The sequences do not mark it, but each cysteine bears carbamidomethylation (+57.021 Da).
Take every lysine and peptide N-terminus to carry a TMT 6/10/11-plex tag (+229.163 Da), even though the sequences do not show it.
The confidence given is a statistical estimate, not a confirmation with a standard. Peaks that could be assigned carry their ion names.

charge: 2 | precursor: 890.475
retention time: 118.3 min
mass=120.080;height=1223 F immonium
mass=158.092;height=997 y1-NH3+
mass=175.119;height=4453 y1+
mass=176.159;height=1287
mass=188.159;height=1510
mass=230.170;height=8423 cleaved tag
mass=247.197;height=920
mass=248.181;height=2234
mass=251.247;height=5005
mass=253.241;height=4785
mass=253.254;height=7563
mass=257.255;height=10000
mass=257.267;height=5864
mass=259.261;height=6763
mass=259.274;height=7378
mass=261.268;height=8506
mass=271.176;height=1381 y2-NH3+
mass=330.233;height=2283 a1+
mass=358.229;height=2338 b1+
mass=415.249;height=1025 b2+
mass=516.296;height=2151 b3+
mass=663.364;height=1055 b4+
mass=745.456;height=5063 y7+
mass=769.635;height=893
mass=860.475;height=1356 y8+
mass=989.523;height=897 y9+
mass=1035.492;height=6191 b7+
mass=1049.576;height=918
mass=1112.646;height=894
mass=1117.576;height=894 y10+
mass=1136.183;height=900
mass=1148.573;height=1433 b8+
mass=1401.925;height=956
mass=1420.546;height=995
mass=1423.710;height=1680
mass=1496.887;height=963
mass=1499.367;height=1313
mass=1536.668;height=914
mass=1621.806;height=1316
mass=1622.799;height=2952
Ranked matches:
1) QGTFQEDLGTSVLR: confident, 99%
Chemical formula: C74[13C]4H127N20[15N]O26
Calculated mass: 1778.9366 Da
Intensity explained: 35%
Backbone bonds with an ion: 9 of 13
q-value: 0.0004
Observed mass: 1778.935 Da

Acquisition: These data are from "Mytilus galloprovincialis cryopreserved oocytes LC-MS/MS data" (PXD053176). Species sampled: Mytilus galloprovincialis. The sample: material: oocytes; multiplexed conditions: seawater control, DMSO 1.5 M, ethylene glycol 1.5 M, each cryoprotectant with flash freezing or monitored slow freezing; fraction: 8. Proteins were subjected to digestion with trypsin. Which instrument? LTQ Orbitrap Elite.